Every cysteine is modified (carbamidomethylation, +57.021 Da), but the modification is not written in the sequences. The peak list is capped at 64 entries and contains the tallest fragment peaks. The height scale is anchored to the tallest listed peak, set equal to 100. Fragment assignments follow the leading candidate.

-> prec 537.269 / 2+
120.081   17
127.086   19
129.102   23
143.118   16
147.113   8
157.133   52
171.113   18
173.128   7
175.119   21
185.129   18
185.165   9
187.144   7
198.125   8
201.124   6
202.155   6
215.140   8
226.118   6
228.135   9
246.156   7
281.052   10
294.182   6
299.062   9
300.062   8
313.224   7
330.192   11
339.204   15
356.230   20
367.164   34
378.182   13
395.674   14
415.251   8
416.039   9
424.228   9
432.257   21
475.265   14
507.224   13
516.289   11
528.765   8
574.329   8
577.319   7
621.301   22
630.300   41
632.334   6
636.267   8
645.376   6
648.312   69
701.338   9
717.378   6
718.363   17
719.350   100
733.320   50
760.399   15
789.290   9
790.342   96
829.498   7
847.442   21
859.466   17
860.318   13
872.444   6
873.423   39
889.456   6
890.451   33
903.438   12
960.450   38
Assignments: y7 (790.342); y6 (733.320); y9 (960.450); y6(2+) (367.164); y1-18 (129.102); b2 (171.113); a2 (143.118); y7(2+) (395.674); y4 (507.224); y3 (378.182); GLG internal (228.135); y1 (147.113); y5 (636.267); y2-17 (201.124)
What it could be: {"LGLGPEECAK": "99%"}
Mods: only the fixed ones; Calculated mass: 1072.5223 Da; Protein match: Alpha-methylacyl-CoA racemase (mcr, O06543); Protein positions: 92-101; Species: Mycobacterium tuberculosis; Neutral mass: 1072.523 Da; Residues the ladder does not order: C8-A9

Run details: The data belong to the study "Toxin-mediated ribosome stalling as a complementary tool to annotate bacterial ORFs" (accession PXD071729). The biological source of the sample is Mycobacterium tuberculosis H37Rv. The peptides result from digestion with trypsin. The data come from Orbitrap Eclipse.